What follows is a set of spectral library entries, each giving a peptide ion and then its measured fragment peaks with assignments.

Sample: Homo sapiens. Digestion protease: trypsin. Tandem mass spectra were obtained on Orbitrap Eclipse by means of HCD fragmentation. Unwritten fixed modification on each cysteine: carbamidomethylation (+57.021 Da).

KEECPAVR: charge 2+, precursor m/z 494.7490
129.101	756,
130.084	40,
133.043	39 immonium C(cam),
136.074	92,
147.111	110,
157.132	43,
158.093	65 y1-NH3,
169.095	51,
175.117	319 y1,
181.549	41,
182.126	46,
183.111	57,
187.142	45,
195.111	49,
198.075	124,
200.137	52,
203.119	76,
210.024	86,
213.122	63,
216.085	35,
240.133	171 b2-H2O,
241.120	72 b2-NH3,
248.158	47,
257.161	50 y2-NH3,
258.146	57 b2,
268.166	41 int(PAV),
280.175	102,
290.080	41 int(EC),
307.995	38,
310.175	173,
329.123	42,
360.236	40,
370.165	34 b3-NH3,
373.196	63,
379.208	104,
380.702	149,
387.186	39 b3,
401.114	48,
425.250	140 y4-NH3,
442.277	368 y4,
447.233	40,
459.233	156,
477.243	542,
477.736	36,
485.762	166,
486.243	419 p-NH3²⁺,
547.216	36 b4,
562.293	34,
585.277	39 y5-NH3,
602.309	368 y5,
617.289	56,
633.324	36,
663.345	57,
713.340	55 y6-H2O,
715.314	38 b6,
731.351	785 y6,
760.389	111,
761.413	116,
774.453	34,
814.372	38 b7,
842.382	94 y7-H2O,
843.402	64,
860.394	999 y7,
870.383	77
Estimated confidence: 0.99

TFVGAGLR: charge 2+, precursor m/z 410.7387
120.081	287 immonium F,
129.102	204,
130.086	94,
136.076	999,
143.118	38,
147.045	54,
147.113	164,
148.076	36,
155.118	44,
158.094	92 y1-NH3,
169.134	326,
170.118	205,
171.117	37,
175.120	373 y1,
176.109	54,
177.103	63,
181.563	34,
183.150	56,
187.145	79,
193.097	95,
197.129	162,
201.125	41,
207.114	100,
211.145	33,
219.151	43,
221.092	51,
221.130	868 a2,
235.109	85,
240.136	65,
249.125	267 b2,
258.147	150,
266.151	50,
271.176	44 y2-NH3,
273.122	35,
276.158	110,
284.162	95,
290.147	47,
316.169	45,
327.081	41,
328.196	33 y3-NH3,
353.694	549,
363.106	150,
389.226	74,
392.229	229,
401.232	35,
416.265	55 y4,
420.190	39,
423.227	90,
431.229	38,
437.217	161,
438.227	57,
451.234	44,
456.259	38 y5-NH3,
473.286	523 y5,
510.259	419,
560.280	59,
572.354	647 y6,
590.305	59,
600.282	168,
609.327	301,
647.353	33,
657.303	503,
706.379	441,
719.421	73 y7
Estimated confidence: 0.99

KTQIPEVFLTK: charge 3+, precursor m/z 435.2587
120.080	619 immonium F,
129.101	368 y1-H2O,
130.064	308,
130.086	167 y1-NH3,
136.074	224,
147.112	371 y1,
159.090	271,
166.060	146,
175.118	204,
181.553	106,
195.112	188,
197.164	117,
199.107	283 int(PE-CO),
212.139	244 b2-H2O,
213.638	142,
215.138	94 int(LT),
219.147	135 int(VF-CO),
220.107	99,
222.152	237,
227.102	675 int(PE),
229.117	118 int(EV),
230.112	340 int(TQ),
230.151	225 b2,
233.164	210 int(FL-CO),
237.134	400,
242.151	119 int(QI),
247.143	195 int(VF),
248.160	868 y2,
254.659	101 y4²⁺,
261.158	158 int(FL),
276.166	298 b5-NH3²⁺,
294.183	93,
296.171	154,
314.183	309,
326.171	323 int(PEV),
340.195	121 b3-H2O,
341.184	202 b3-NH3,
343.203	225,
358.208	700 b3,
361.244	450 y3,
368.175	226,
376.188	93 int(EVF),
408.238	179 y7-H2O²⁺,
417.242	622 y7²⁺,
418.235	94,
427.266	95,
443.295	309 a4,
453.282	157 b4-H2O,
454.270	160 b4-NH3,
462.245	266,
471.293	999 b4,
473.249	143,
508.314	830 y4,
586.321	105 int(PEVFL),
607.383	514 y5,
669.372	99,
697.388	574 b6,
699.349	127,
718.414	199 y6-H2O,
736.428	373 y6,
756.357	390,
796.461	101 b7,
797.465	190,
833.479	592 y7
Estimated confidence: 0.99

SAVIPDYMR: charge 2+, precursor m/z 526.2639
120.080	116,
129.101	740,
130.085	44,
131.080	80 a2,
133.042	34,
136.074	188 immonium Y,
147.111	101,
159.075	171 b2,
173.128	46,
175.118	85 y1,
181.550	37,
185.091	77,
185.163	62,
187.143	39,
212.102	89,
213.085	190,
213.124	91,
231.110	56,
237.131	36,
242.186	115,
258.144	463 b3,
276.063	79,
283.143	57,
294.181	176,
295.141	54,
298.163	60,
313.151	54,
341.156	147 y5²⁺,
355.720	40,
371.227	35 b4,
376.154	48,
389.173	45,
405.106	127,
405.215	47,
423.224	44,
424.189	53,
454.269	64,
469.224	201 y3,
507.224	50,
514.308	34,
517.743	42 p-NH3²⁺,
538.255	102,
553.254	135,
562.258	78,
584.247	51 y4,
659.298	56,
659.786	56,
664.293	58,
665.347	82,
668.812	39,
681.301	999 y5,
698.280	501,
748.389	60,
766.410	103,
767.437	119,
768.466	34,
777.360	62 y6-NH3,
794.387	196 y6,
811.357	175,
849.458	34,
850.435	43,
866.516	59,
893.454	106 y7,
912.415	71
Estimated confidence: 0.99